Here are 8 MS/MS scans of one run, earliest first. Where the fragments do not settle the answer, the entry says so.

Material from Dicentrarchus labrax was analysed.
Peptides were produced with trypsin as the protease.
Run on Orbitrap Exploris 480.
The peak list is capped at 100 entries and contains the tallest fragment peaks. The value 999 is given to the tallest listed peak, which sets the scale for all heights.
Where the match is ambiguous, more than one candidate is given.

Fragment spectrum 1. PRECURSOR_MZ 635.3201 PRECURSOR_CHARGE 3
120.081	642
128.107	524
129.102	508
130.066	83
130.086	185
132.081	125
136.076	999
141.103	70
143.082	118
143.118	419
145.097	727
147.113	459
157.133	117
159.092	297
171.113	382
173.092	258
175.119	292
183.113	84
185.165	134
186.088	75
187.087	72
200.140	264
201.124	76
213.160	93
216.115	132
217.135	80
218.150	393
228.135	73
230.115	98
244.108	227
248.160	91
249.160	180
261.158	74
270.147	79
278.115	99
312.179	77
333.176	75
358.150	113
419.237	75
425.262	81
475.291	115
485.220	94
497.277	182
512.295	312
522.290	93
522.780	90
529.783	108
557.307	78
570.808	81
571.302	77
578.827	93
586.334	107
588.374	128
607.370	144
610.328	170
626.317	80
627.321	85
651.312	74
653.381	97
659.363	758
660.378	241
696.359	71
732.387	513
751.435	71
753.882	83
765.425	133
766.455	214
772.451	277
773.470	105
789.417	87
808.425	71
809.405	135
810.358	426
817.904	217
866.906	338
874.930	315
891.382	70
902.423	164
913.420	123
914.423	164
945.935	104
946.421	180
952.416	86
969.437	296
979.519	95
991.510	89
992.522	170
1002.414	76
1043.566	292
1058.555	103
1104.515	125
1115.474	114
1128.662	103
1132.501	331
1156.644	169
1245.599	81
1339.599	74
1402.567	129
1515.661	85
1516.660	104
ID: [Acetyl]-INQDRQDGYIFSLHR
Chance of being right: 85%
Peak annotations:
| m/z | ion |
|---|---|
| 175.119 | y1 |
| 312.179 | y2 |
| 425.262 | y3 |
| 512.295 | y4 |
| 659.363 | y5 |
| 772.451 | y6 |
| 992.522 | y8 |
| 696.359 | y11++ |
| 753.882 | y12++ |
| 817.904 | y13++ |
| 874.930 | y14++ |
| 270.147 | b2 |
| 969.437 | b8 |
| 485.220 | b8++ |
| 1132.501 | b9 |
| 1245.599 | b10 |
| 809.405 | y13-NH3++ |
| 651.312 | b5-H2O |
| 952.416 | b8-NH3 |
| 1115.474 | b9-NH3 |
| 128.107 | a1 |
| 1104.515 | a9 |
| 120.081 | immonium F |
| 136.076 | immonium Y |

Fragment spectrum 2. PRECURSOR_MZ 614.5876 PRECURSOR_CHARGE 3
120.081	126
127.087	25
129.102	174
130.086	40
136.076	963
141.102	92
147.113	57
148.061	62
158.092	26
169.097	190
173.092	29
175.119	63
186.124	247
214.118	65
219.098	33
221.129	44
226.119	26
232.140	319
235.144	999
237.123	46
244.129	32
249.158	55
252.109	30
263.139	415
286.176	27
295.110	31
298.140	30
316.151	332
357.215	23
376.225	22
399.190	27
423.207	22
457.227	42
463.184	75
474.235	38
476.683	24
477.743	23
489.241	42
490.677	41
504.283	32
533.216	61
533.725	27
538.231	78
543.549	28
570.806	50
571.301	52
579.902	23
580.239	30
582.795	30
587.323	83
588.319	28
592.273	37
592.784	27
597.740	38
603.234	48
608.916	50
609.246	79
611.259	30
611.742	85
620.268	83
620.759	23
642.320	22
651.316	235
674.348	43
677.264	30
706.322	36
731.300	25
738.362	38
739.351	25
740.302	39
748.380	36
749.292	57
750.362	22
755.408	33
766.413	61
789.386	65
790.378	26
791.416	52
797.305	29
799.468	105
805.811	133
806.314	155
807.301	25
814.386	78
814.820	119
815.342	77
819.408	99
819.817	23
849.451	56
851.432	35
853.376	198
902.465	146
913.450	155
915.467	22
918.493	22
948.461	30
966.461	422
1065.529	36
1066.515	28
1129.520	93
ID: NVMEEPQNLEMAADGR, carrying a calcium ion in place of two protons (+37.947 Da) at an undetermined site
Chance of being right: 40%
Peak annotations:
| m/z | ion |
|---|---|
| 175.119 | y1 |
| 232.140 | y2 |
| 489.241 | y5 |
| 814.820 | y14++ |
| 543.549 | y14+++ |
| 214.118 | b2 |
| 158.092 | y1-NH3 |
| 611.259 | y11-H2O++ |
| 611.742 | y11-NH3++ |
| 740.302 | y13-H2O++ |
| 805.811 | y14-H2O++ |
| 806.314 | y14-NH3++ |
| 186.124 | a2 |
| 608.916 | prec-NH3+++ |
| 609.246 | prec-NH3+++ isotope |

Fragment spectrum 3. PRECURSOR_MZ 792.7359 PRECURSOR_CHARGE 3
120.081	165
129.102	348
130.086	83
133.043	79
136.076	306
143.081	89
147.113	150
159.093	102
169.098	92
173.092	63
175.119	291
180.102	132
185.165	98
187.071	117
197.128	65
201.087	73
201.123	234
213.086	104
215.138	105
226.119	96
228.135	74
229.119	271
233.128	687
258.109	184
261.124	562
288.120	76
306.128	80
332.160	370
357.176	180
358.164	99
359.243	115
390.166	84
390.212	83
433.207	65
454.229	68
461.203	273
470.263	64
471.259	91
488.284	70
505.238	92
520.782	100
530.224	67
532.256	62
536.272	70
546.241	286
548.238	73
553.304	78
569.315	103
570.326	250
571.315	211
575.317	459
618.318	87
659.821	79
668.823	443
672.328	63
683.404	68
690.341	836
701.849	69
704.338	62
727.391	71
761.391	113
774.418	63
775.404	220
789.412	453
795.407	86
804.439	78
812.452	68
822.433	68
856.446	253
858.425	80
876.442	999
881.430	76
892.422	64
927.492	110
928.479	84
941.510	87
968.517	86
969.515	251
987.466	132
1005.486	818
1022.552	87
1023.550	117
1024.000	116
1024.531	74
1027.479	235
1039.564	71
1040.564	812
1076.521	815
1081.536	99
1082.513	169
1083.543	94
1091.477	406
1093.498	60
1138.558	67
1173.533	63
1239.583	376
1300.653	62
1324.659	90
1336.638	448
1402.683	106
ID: VEQLKQ[Deamidated]ELAPYAESVDSEALR
Chance of being right: 95%
Peak annotations:
| m/z | ion |
|---|---|
| 175.119 | y1 |
| 359.243 | y3 |
| 488.284 | y4 |
| 575.317 | y5 |
| 690.341 | y6 |
| 789.412 | y7 |
| 876.442 | y8 |
| 1005.486 | y9 |
| 1076.521 | y10 |
| 1239.583 | y11 |
| 1336.638 | y12 |
| 668.823 | y12++ |
| 704.338 | y13++ |
| 229.119 | b2 |
| 357.176 | b3 |
| 470.263 | b4 |
| 727.391 | b6 |
| 856.446 | b7 |
| 969.515 | b8 |
| 1040.564 | b9 |
| 520.782 | b9++ |
| 569.315 | b10++ |
| 471.259 | y4-NH3 |
| 672.328 | y6-H2O |
| 858.425 | y8-H2O |
| 987.466 | y9-H2O |
| 659.821 | y12-H2O++ |
| 1022.552 | b9-H2O |
| 1023.550 | b9-NH3 |
| 201.123 | a2 |
| 169.098 | int(AP) |
| 173.092 | int(AE-CO) |
| 201.087 | int(AE) |
| 233.128 | int(PY-CO) |
| 258.109 | int(EQ) |
| 261.124 | int(PY) |
| 288.120 | int(AES) |
| 332.160 | int(APY) |
| 461.203 | int(PYAE) |
| 548.238 | int(PYAES) |
| 136.076 | immonium Y |

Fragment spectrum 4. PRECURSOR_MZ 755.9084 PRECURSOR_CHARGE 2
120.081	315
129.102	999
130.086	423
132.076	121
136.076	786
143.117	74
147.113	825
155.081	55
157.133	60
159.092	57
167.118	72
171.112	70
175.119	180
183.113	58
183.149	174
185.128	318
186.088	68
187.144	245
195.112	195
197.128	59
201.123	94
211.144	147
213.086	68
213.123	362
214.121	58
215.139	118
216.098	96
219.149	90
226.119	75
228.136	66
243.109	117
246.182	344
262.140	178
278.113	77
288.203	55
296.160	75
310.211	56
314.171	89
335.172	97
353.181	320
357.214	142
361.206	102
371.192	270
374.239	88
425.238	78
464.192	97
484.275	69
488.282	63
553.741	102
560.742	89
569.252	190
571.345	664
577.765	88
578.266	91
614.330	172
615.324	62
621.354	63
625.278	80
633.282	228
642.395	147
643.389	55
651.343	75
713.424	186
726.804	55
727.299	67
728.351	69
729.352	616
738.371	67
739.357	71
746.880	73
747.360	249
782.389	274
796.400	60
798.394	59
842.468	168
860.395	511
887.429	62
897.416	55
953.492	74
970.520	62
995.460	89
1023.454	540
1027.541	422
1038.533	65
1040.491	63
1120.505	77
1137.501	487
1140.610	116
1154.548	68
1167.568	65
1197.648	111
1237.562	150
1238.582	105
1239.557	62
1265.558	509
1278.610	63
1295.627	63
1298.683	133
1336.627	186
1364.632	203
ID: [Acetyl]-VATGLGQEAAPLVDK
Chance of being right: 85%
Peak annotations:
| m/z | ion |
|---|---|
| 147.113 | y1 |
| 262.140 | y2 |
| 361.206 | y3 |
| 571.345 | y5 |
| 713.424 | y7 |
| 357.214 | y7++ |
| 842.468 | y8 |
| 970.520 | y9 |
| 1027.541 | y10 |
| 1197.648 | y12 |
| 1298.683 | y13 |
| 213.123 | b2 |
| 314.171 | b3 |
| 371.192 | b4 |
| 484.275 | b5 |
| 798.394 | b8 |
| 129.102 | y1-H2O |
| 130.086 | y1-NH3 |
| 953.492 | y9-NH3 |
| 195.112 | b2-H2O |
| 296.160 | b3-H2O |
| 353.181 | b4-H2O |
| 651.343 | b7-H2O |
| 185.128 | a2 |
| 228.136 | int(GLG) |
| 310.211 | int(PLV) |
| 425.238 | int(PLVD) |

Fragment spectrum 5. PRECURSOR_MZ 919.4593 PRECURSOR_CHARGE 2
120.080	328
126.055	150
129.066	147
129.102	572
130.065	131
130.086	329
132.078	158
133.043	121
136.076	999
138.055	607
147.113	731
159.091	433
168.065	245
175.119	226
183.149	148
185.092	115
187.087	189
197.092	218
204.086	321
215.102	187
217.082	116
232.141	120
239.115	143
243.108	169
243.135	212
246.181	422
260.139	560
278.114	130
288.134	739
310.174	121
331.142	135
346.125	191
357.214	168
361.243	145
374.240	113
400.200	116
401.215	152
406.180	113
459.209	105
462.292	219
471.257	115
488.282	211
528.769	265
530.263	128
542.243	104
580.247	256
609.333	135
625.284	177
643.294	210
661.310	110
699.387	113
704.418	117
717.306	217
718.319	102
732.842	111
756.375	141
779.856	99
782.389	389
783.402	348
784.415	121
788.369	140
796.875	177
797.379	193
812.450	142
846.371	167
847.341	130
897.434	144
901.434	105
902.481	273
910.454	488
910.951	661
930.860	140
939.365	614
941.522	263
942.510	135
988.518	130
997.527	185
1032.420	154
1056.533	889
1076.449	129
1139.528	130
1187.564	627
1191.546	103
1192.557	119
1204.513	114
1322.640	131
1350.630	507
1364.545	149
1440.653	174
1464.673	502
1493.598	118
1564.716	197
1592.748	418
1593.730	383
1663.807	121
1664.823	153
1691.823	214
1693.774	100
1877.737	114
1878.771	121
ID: [Acetyl]-ATLSQRLEDMYNQVK
Chance of being right: 50%
Peak annotations:
| m/z | ion |
|---|---|
| 147.113 | y1 |
| 246.181 | y2 |
| 374.240 | y3 |
| 488.282 | y4 |
| 782.389 | y6 |
| 1139.528 | y9 |
| 215.102 | b2 |
| 699.387 | b6 |
| 812.450 | b7 |
| 941.522 | b8 |
| 471.257 | b8++ |
| 1056.533 | b9 |
| 528.769 | b9++ |
| 1187.564 | b10 |
| 1350.630 | b11 |
| 1464.673 | b12 |
| 732.842 | b12++ |
| 1592.748 | b13 |
| 796.875 | b13++ |
| 1691.823 | b14 |
| 129.102 | y1-H2O |
| 130.086 | y1-NH3 |
| 357.214 | y3-NH3 |
| 197.092 | b2-H2O |
| 310.174 | b3-H2O |
| 788.369 | b13-NH3++ |
| 1322.640 | a11 |
| 1663.807 | a14 |
| 910.454 | prec-H2O++ |
| 910.951 | prec-NH3++ |
| 243.108 | int(NQ) |
| 243.135 | int(LE) |
| 278.114 | int(YN) |
| 136.076 | immonium Y |
| 797.379 | b13++ isotope |
| 1664.823 | a14 isotope |

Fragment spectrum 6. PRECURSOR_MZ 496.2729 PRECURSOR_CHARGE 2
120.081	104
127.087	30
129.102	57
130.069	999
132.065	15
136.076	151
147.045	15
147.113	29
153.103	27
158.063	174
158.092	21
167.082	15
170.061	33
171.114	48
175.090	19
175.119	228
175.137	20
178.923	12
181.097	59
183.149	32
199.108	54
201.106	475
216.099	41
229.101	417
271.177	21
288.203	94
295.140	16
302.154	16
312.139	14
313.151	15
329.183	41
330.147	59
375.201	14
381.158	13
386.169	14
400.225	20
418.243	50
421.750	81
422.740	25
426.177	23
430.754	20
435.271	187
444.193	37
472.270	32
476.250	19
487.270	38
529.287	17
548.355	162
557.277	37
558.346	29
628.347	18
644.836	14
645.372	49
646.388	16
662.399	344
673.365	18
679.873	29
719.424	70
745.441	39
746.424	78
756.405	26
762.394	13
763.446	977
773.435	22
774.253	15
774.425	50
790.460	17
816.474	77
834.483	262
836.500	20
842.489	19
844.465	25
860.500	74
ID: [Delta:H(2)C(2)]-MATNLFIR
Chance of being right: 85%
Peak annotations:
| m/z | ion |
|---|---|
| 175.119 | y1 |
| 288.203 | y2 |
| 435.271 | y3 |
| 548.355 | y4 |
| 662.399 | y5 |
| 763.446 | y6 |
| 834.483 | y7 |
| 158.063 | b1 |
| 229.101 | b2 |
| 330.147 | b3 |
| 444.193 | b4 |
| 557.277 | b5 |
| 158.092 | y1-NH3 |
| 271.177 | y2-NH3 |
| 418.243 | y3-NH3 |
| 645.372 | y5-NH3 |
| 745.441 | y6-H2O |
| 746.424 | y6-NH3 |
| 816.474 | y7-H2O |
| 312.139 | b3-H2O |
| 426.177 | b4-H2O |
| 130.069 | a1 |
| 201.106 | a2 |
| 302.154 | a3 |
| 487.270 | prec-H2O++ |
| 216.099 | int(TN) |
| 329.183 | int(TNL) |
| 375.201 | int(NLF) |
| 476.250 | int(TNLF) |
| 120.081 | immonium F |

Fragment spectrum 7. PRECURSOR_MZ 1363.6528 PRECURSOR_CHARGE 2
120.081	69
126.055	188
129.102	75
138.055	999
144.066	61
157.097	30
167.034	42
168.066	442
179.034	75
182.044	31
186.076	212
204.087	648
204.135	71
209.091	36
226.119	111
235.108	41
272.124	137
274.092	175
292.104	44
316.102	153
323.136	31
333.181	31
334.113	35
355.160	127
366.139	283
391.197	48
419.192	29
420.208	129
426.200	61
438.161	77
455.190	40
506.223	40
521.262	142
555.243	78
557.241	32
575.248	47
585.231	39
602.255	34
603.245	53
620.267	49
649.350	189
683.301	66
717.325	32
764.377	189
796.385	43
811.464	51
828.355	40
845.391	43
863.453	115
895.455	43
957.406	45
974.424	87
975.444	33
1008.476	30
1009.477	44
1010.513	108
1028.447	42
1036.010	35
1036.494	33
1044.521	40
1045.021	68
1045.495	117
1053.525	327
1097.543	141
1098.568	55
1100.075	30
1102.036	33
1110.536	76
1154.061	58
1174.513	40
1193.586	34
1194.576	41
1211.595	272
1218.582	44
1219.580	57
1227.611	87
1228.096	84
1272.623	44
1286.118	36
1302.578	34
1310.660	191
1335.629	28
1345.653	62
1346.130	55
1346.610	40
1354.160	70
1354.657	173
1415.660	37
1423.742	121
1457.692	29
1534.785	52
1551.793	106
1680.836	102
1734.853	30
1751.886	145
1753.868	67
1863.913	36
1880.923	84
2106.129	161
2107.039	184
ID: GVDFSNPQEAEQLVNSFVDKTSEGK isolated at M+1
Chance of being right: 99%
Peak annotations:
| m/z | ion |
|---|---|
| 204.135 | y2 |
| 333.181 | y3 |
| 420.208 | y4 |
| 521.262 | y5 |
| 649.350 | y6 |
| 764.377 | y7 |
| 863.453 | y8 |
| 1010.513 | y9 |
| 1097.543 | y10 |
| 1211.595 | y11 |
| 1310.660 | y12 |
| 1423.742 | y13 |
| 1551.793 | y14 |
| 1680.836 | y15 |
| 1751.886 | y16 |
| 1880.923 | y17 |
| 1053.525 | y19++ |
| 1110.536 | y20++ |
| 1154.061 | y21++ |
| 1227.611 | y22++ |
| 157.097 | b2 |
| 272.124 | b3 |
| 419.192 | b4 |
| 506.223 | b5 |
| 620.267 | b6 |
| 717.325 | b7 |
| 845.391 | b8 |
| 974.424 | b9 |
| 1174.513 | b11 |
| 1302.578 | b12 |
| 1415.660 | b13 |
| 1193.586 | y11-H2O |
| 1194.576 | y11-NH3 |
| 1534.785 | y14-NH3 |
| 1734.853 | y16-NH3 |
| 1863.913 | y17-NH3 |
| 1044.521 | y19-H2O++ |
| 1045.021 | y19-NH3++ |
| 1102.036 | y20-NH3++ |
| 1218.582 | y22-H2O++ |
| 602.255 | b6-H2O |
| 603.245 | b6-NH3 |
| 828.355 | b8-NH3 |
| 957.406 | b9-NH3 |
| 1028.447 | b10-NH3 |
| 129.102 | a2 |
| 391.197 | a4 |
| 1354.160 | prec-H2O++ |
| 1354.657 | prec-NH3++ |
| 226.119 | int(PQ) |
| 235.108 | int(FS) |
| 355.160 | int(PQE) |
| 426.200 | int(PQEA) |
| 555.243 | int(PQEAE) |
| 683.301 | int(PQEAEQ) |
| 120.081 | immonium F |

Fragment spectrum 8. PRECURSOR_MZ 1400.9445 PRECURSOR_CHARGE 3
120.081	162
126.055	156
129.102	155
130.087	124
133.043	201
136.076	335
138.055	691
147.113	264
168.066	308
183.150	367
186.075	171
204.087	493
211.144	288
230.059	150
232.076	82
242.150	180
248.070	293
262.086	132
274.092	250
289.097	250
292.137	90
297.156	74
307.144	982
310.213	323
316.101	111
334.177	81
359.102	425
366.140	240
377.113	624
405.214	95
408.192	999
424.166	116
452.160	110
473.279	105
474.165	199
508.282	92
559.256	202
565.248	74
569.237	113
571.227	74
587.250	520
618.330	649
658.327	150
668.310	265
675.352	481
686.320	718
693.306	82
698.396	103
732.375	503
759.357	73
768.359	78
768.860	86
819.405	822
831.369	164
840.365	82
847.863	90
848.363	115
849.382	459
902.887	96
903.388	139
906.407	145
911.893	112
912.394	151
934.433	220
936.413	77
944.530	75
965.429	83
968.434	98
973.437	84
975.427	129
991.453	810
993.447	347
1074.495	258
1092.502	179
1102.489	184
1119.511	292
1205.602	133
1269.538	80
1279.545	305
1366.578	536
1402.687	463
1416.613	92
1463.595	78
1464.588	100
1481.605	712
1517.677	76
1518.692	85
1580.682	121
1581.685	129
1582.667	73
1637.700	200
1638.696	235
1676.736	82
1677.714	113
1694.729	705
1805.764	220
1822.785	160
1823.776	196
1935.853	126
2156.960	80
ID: C[Carbamidomethyl]SEPIVYGSVLDNTMFC[Carbamidomethyl]AGYLQGGVDSC[Carbamidomethyl]QGDSGGPLTC[Carbamidomethyl]K isolated at M+1
Chance of being right: 99%
Peak annotations:
| m/z | ion |
|---|---|
| 147.113 | y1 |
| 307.144 | y2 |
| 408.192 | y3 |
| 618.330 | y5 |
| 675.352 | y6 |
| 732.375 | y7 |
| 819.405 | y8 |
| 934.433 | y9 |
| 991.453 | y10 |
| 1119.511 | y11 |
| 1279.545 | y12 |
| 1366.578 | y13 |
| 1481.605 | y14 |
| 1580.682 | y15 |
| 1637.700 | y16 |
| 1694.729 | y17 |
| 847.863 | y17++ |
| 1822.785 | y18 |
| 911.893 | y18++ |
| 1935.853 | y19 |
| 968.434 | y19++ |
| 248.070 | b2 |
| 377.113 | b3 |
| 474.165 | b4 |
| 587.250 | b5 |
| 686.320 | b6 |
| 849.382 | b7 |
| 906.407 | b8 |
| 993.447 | b9 |
| 1092.502 | b10 |
| 1205.602 | b11 |
| 129.102 | y1-H2O |
| 130.087 | y1-NH3 |
| 658.327 | y6-NH3 |
| 973.437 | y10-H2O |
| 1102.489 | y11-NH3 |
| 1463.595 | y14-H2O |
| 1464.588 | y14-NH3 |
| 1805.764 | y18-NH3 |
| 902.887 | y18-H2O++ |
| 903.388 | y18-NH3++ |
| 1638.696 | y31-H2O++ |
| 230.059 | b2-H2O |
| 359.102 | b3-H2O |
| 569.237 | b5-H2O |
| 668.310 | b6-H2O |
| 831.369 | b7-H2O |
| 975.427 | b9-H2O |
| 1074.495 | b10-H2O |
| 1518.692 | b14-NH3 |
| 133.043 | a1 |
| 559.256 | a5 |
| 183.150 | int(PI-CO) |
| 211.144 | int(PI) |
| 232.076 | int(C[Carbamidomethyl]A) |
| 242.150 | int(LQ) |
| 262.086 | int(TC[Carbamidomethyl]) |
| 289.097 | int(C[Carbamidomethyl]Q) |
| 310.213 | int(PIV) |
| 334.177 | int(GYL) |
| 405.214 | int(YLQ) |
| 452.160 | int(C[Carbamidomethyl]AGY) |
| 473.279 | int(PIVY) |
| 120.081 | immonium F |
| 136.076 | immonium Y |
| 848.363 | y17++ isotope |
| 912.394 | y18++ isotope |
| 1581.685 | y15 isotope |
| 1823.776 | y18 isotope |